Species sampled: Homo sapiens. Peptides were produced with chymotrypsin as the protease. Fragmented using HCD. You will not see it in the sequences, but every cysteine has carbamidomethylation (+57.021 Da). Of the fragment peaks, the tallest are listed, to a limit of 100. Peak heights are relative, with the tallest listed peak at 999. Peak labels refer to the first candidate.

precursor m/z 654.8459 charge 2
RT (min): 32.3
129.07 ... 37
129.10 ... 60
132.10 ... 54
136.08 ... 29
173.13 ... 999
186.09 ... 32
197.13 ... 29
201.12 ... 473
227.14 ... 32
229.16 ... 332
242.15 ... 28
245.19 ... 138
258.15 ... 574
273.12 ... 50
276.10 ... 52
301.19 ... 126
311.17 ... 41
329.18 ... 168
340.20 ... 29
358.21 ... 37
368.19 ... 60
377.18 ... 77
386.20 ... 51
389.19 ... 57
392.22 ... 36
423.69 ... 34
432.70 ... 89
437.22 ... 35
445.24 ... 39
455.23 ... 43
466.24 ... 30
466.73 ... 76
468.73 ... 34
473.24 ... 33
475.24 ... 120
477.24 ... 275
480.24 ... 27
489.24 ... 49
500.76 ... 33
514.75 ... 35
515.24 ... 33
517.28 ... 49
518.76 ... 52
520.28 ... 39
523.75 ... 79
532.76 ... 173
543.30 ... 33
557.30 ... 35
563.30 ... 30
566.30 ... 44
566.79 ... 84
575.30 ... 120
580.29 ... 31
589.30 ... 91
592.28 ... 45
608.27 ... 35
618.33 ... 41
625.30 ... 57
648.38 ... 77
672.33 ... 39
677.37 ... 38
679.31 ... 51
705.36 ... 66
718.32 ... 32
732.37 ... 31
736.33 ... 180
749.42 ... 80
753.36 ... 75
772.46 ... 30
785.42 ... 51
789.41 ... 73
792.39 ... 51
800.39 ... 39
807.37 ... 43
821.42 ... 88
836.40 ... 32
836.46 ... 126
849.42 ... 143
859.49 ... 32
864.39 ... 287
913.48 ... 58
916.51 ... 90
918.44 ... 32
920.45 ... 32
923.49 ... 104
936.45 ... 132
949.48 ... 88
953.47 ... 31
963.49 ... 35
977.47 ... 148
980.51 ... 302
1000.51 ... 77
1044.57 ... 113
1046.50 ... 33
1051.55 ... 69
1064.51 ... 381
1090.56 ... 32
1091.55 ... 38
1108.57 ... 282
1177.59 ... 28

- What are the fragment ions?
  GA internal	129.07
y1+	132.10
a2+	173.13
GAG internal	186.09
b2+	201.12
QI internal	242.15
y2+	245.19
b3+	258.15
GAGS internal	273.12
M[Oxidation]Q internal	276.10
a4+	301.19
b4-H2O+	311.17
b4+	329.18
a5+	358.21
b5-H2O+	368.19
b5+	386.20
M[Oxidation]QI internal	389.19
a6+	445.24
b6-H2O+	455.23
b10++	468.73
b6+	473.24
KM[Oxidation]QI internal	517.28
y4+	520.28
b11-H2O++	523.75
b11++	532.76
b12-H2O++	580.29
b12++	589.30
y5+	648.38
y6+	749.42
y7-CH4SO+	772.46
b9+	789.41
y7+	836.46
y8-CH4SO+	859.49
y9-CH4SO+	916.51
b10-H2O+	918.44
y8+	923.49
b10+	936.45
y9-NH3+	963.49
y9+	980.51
b11-CH4SO+	1000.51
y11-CH4SO+	1044.57
b11-H2O+	1046.50
y10+	1051.55
b11+	1064.51
y11-H2O+	1090.56
y11-NH3+	1091.55
y11+	1108.57
b12+	1177.59

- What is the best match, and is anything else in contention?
  1) SLGAGSSTKM[Oxidation]QIL | 0.99